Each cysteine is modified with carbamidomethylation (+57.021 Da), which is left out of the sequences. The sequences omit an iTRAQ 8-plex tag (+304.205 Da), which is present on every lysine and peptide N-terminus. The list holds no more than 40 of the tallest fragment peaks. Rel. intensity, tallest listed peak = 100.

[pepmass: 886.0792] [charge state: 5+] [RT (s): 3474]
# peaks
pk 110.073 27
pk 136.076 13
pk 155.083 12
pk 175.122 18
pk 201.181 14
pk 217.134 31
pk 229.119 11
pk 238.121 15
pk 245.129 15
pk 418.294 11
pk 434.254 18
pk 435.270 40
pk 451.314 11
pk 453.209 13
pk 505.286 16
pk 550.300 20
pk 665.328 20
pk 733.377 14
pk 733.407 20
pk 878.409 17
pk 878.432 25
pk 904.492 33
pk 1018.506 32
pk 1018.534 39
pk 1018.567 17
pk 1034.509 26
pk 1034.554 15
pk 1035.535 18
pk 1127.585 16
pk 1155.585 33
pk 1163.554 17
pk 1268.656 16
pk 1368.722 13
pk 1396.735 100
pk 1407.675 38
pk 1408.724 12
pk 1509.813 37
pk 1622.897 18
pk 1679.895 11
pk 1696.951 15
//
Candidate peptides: {"EALDGLDHLQILGQPGTTGGLIDVTAEPFEGVNVDDLFR": "99%"}
Theoretical neutral mass: 4425.2647 Da
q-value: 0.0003
Residues the ladder does not order: L3-D4, G5-D7, P15-L21, I22-E27, P28-F29, G31-V32, N33-V34, L37-F38
Peak annotations: y1 (175.122) | y3 (435.270) | y4 (550.300) | y5 (665.328) | y7 (878.432) | y9 (1034.509) | y10 (1163.554) | y12 (1407.675) | y18²⁺ (1018.506) | b1 (434.254) | b2 (505.286) | b4 (733.407) | b7 (1018.534) | b8 (1155.585) | b9 (1268.656) | b10 (1396.735) | b11 (1509.813) | b12 (1622.897) | b13 (1679.895) | b14²⁺ (904.492) | int. PF-CO (217.134) | int. LD (229.119) | int. PF (245.129) | H immonium (110.073)

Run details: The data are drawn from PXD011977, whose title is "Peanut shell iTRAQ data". Sample source (organism): Arachis hypogaea. Recorded for this sample: run type: fraction series; material: shell; extract: high-pH reversed-phase peptide fraction; itraq channels: mixed treatment conditions. For digestion, trypsin was used. MS/MS acquired on TripleTOF 5600.